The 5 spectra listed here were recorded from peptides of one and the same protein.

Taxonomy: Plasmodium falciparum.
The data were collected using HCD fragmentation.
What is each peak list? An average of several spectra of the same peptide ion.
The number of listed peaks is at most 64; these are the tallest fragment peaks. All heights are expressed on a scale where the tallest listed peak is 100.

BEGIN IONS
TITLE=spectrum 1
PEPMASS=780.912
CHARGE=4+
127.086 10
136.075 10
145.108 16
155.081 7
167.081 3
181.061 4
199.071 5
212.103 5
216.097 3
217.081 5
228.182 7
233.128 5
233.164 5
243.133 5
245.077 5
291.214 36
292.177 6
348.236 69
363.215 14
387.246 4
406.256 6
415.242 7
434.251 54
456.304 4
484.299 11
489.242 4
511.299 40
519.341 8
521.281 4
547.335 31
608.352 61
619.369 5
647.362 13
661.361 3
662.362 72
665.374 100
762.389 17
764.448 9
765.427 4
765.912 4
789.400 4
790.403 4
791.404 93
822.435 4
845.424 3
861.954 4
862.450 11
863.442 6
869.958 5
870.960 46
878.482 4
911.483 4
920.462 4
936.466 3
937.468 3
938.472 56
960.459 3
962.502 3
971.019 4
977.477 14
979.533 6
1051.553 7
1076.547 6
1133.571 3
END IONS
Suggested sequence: [+144.1021]-FAAIDEFIESLPNK[+144.1021]YDTNVGPYGK[+144.1021]
Confidence: very strong, 99%
Runners-up: none in contention
Marked peaks: 127.086 GP-28 internal | 136.075 Y immonium | 145.108 cleaved tag | 155.081 GP internal | 199.071 ES-18 internal | 212.103 PN internal | 216.097 TN internal | 217.081 ES internal | 243.133 IE internal | 245.077 DE internal | 291.214 y1 | 292.177 b1 | 348.236 y2 | 363.215 b2 | 387.246 NK[+144.1021] internal | 406.256 a3 | 434.251 b3 | 484.299 PNK[+144.1021] internal | 511.299 y3 | 519.341 a4 | 547.335 b4 | 608.352 y4 | 647.362 PNK[+144.1021]Y internal | 662.362 b5 | 665.374 y5 | 762.389 PNK[+144.1021]YD internal | 764.448 y6 | 791.404 b6 | 822.435 y12^2 | 861.954 y13-18^2 | 862.450 y13-17^2 | 863.442 PNK[+144.1021]YDT internal | 870.960 y13^2 | 878.482 y7 | 920.462 b7-18 | 938.472 b7 | 962.502 y8-17 | 971.019 y15^2 | 979.533 y8 | 1051.553 b8 | 1076.547 y9-18

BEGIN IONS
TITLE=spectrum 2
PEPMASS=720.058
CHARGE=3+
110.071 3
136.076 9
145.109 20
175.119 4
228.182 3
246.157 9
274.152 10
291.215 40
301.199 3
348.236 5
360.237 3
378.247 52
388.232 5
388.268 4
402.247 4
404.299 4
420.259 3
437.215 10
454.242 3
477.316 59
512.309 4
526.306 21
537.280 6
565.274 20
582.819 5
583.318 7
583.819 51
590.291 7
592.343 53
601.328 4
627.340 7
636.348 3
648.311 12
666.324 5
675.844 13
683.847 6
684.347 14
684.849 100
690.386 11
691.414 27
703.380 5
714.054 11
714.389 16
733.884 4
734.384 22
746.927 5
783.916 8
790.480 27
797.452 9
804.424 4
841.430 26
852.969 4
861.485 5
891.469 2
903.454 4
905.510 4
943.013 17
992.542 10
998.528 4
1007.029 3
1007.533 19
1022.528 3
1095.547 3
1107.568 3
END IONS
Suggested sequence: [+144.1021]-EYQTIK[+144.1021]DSDVVDVSK[+144.1021]
Confidence: very strong, 99%
Runners-up: none in contention
Marked peaks: 136.076 Y immonium | 145.109 cleaved tag | 246.157 a1 | 274.152 b1 | 291.215 y1 | 360.237 y2-18 | 378.247 y2 | 388.232 K[+144.1021]D internal | 437.215 b2 | 477.316 y3 | 526.306 b6^2 | 537.280 a3 | 565.274 b3 | 583.819 b7^2 | 590.291 K[+144.1021]DSD internal | 592.343 y4 | 627.340 b8^2 | 648.311 b4-18 | 666.324 b4 | 675.844 b9-18^2 | 684.849 b9^2 | 690.386 y10^2 | 691.414 y5 | 714.054 p-18^3 | 714.389 p-17^3 | 734.384 b10^2 | 746.927 y11^2 | 783.916 b11^2 | 790.480 y6 | 797.452 y12^2 | 841.430 b12^2 | 852.969 y13-17^2 | 861.485 y13^2 | 905.510 y7 | 943.013 y14^2 | 992.542 y8 | 1107.568 y9

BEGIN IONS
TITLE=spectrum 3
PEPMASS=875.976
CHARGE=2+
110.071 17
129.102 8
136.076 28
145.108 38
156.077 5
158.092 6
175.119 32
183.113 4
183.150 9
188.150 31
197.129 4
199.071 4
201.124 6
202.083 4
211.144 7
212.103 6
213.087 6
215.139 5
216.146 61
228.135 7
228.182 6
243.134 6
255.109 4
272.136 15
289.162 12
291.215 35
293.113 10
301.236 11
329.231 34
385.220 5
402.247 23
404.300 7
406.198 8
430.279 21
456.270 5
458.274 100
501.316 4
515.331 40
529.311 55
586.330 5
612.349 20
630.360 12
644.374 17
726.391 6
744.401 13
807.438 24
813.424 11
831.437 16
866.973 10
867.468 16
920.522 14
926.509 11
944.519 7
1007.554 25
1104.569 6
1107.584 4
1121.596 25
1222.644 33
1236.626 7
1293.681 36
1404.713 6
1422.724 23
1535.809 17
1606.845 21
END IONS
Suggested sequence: [+144.1021]-ALEATNSLYEIINR
Confidence: very strong, 99%
Runners-up: none in contention
Marked peaks: 136.076 Y immonium | 145.108 cleaved tag | 158.092 y1-17 | 175.119 y1 | 183.113 SL-18 internal | 188.150 a1 | 201.124 SL internal | 202.083 NS internal | 215.139 LE-28 internal | 216.146 b1 | 228.135 IN internal | 243.134 LE internal | 272.136 y2-17 | 289.162 y2 | 293.113 YE internal | 301.236 a2 | 329.231 b2 | 385.220 y3-17 | 402.247 y3 | 406.198 LYE internal | 430.279 a3 | 458.274 b3 | 501.316 a4 | 515.331 y4 | 529.311 b4 | 612.349 b5-18 | 630.360 b5 | 644.374 y5 | 726.391 b6-18 | 744.401 b6 | 807.438 y6 | 813.424 b7-18 | 831.437 b7 | 866.973 p-18^2 | 867.468 p-17^2 | 920.522 y7 | 926.509 b8-18 | 944.519 b8 | 1007.554 y8 | 1104.569 y9-17 | 1107.584 b9 | 1121.596 y9 | 1222.644 y10 | 1236.626 b10 | 1293.681 y11 | 1404.713 y12-18 | 1422.724 y12 | 1535.809 y13

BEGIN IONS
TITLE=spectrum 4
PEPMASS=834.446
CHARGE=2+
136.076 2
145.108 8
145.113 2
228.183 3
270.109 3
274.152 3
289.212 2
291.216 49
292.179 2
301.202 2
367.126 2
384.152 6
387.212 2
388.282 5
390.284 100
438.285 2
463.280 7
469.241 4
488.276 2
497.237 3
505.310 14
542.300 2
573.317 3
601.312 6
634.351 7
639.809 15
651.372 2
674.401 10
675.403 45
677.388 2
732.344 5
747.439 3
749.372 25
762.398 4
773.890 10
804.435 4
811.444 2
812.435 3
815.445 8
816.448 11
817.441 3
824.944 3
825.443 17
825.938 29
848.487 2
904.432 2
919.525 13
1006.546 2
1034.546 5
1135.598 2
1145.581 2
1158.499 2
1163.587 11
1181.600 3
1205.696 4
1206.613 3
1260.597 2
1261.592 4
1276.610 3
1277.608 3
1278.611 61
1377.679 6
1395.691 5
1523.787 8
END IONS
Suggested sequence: [+144.1021]-FGREDATLEDVK[+144.1021]
Confidence: very strong, 99%
Runners-up: none in contention
Marked peaks: 145.108 cleaved tag | 291.216 y1 | 292.179 b1 | 390.284 y2 | 488.276 b3-17 | 634.351 b4 | 639.809 b10^2 | 732.344 b5-17 | 747.439 y5 | 749.372 b5 | 825.443 p-18^2 | 825.938 p-17^2 | 848.487 y6 | 904.432 b7-17 | 919.525 y7 | 1006.546 a8 | 1034.546 b8 | 1135.598 a9 | 1145.581 b9-18 | 1163.587 b9 | 1260.597 b10-18 | 1261.592 b10-17 | 1278.611 b10 | 1377.679 b11

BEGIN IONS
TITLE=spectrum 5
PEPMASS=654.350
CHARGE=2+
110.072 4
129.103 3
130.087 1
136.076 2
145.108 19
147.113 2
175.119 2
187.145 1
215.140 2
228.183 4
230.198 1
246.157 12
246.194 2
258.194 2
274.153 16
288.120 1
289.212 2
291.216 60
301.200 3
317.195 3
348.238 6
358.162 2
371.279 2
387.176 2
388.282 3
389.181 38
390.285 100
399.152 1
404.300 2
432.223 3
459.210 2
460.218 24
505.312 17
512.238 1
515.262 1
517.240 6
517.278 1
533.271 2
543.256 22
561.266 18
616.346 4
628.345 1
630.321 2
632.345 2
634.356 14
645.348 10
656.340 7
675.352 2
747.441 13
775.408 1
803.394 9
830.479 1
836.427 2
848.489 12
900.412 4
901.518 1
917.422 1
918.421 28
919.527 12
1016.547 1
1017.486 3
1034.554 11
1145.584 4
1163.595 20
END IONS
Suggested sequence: [+144.1021]-EDATLEDVK[+144.1021]
Confidence: very strong, 99%
Runners-up: none in contention
Marked peaks: 145.108 cleaved tag | 187.145 TL-28 internal | 215.140 TL internal | 246.157 a1 | 274.153 b1 | 288.120 DAT internal | 291.216 y1 | 358.162 LED internal | 389.181 b2 | 390.285 y2 | 432.223 a3 | 459.210 TLED internal | 460.218 b3 | 505.312 y3 | 533.271 a4 | 543.256 b4-18 | 561.266 b4 | 616.346 y4-18 | 634.356 y4 | 645.348 p-18^2 | 656.340 b5-18 | 747.441 y5 | 775.408 a6 | 803.394 b6 | 830.479 y6-18 | 848.489 y6 | 900.412 b7-18 | 901.518 y7-18 | 918.421 b7 | 919.527 y7 | 1016.547 y8-18 | 1017.486 b8 | 1034.554 y8

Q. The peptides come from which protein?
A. Multidrug resistance protein 1 (PF3D7_0523000, Q7K6A5).

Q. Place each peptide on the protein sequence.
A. ALEATNSLYEIINR (346-359), EYQTIKDSDVVDVSK (523-537), FGREDATLEDVK (1271-1282), EDATLEDVK (1274-1282), FAAIDEFIESLPNKYDTNVGPYGK (1287-1310).

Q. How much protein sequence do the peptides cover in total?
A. Of the 1419 residues in the protein, the peptides cover 65, or 5%.